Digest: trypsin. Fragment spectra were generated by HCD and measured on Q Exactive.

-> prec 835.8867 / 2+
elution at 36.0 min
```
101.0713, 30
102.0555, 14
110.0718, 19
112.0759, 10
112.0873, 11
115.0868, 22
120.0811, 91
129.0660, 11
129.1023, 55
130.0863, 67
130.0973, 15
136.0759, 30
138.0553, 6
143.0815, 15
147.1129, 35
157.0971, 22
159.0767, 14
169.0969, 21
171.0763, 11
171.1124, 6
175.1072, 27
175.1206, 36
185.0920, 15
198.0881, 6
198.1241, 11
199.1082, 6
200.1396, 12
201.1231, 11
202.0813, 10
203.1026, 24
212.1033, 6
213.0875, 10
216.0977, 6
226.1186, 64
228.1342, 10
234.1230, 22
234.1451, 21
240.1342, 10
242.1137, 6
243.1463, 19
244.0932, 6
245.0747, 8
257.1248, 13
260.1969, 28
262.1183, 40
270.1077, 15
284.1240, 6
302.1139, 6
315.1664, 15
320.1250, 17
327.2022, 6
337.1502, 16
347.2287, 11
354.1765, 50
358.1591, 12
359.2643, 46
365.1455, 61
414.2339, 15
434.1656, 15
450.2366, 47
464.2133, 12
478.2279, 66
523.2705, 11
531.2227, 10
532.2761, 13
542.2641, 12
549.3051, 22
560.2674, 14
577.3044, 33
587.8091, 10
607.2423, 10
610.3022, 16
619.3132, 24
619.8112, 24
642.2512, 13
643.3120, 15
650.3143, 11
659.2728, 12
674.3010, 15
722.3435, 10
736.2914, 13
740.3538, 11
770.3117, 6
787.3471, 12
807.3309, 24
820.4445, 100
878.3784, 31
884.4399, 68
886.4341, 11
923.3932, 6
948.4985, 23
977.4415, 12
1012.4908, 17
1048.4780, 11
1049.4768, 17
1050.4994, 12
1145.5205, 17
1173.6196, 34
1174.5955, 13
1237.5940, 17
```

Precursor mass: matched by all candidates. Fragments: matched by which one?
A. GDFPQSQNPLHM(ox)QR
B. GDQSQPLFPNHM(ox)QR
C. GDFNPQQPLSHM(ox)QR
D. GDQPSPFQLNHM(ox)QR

Option C. b and y ions with a match: 2 for A, 1 for B, 11 for C and 1 for D.

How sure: 0.99
Peak labels: {"175.12": "y(1)", "674.30": "y(5)", "884.44": "y(7)", "1012.49": "y(8)", "1237.59": "y(10)", "619.31": "y(10)++", "320.13": "b(3)", "434.17": "b(4)", "531.22": "b(5)", "659.27": "b(6)", "787.35": "b(7)", "523.27": "y(4)-CH4SO", "820.44": "y(7)-CH4SO", "948.50": "y(8)-CH4SO", "610.30": "y(10)-H2O++", "302.11": "b(3)-H2O", "642.25": "b(6)-NH3", "770.31": "b(7)-NH3", "101.07": "Imm-Q", "110.07": "Imm-H", "112.09": "Imm-R-NH3", "120.08": "Imm-F", "619.81": "y(10)++ isotope"}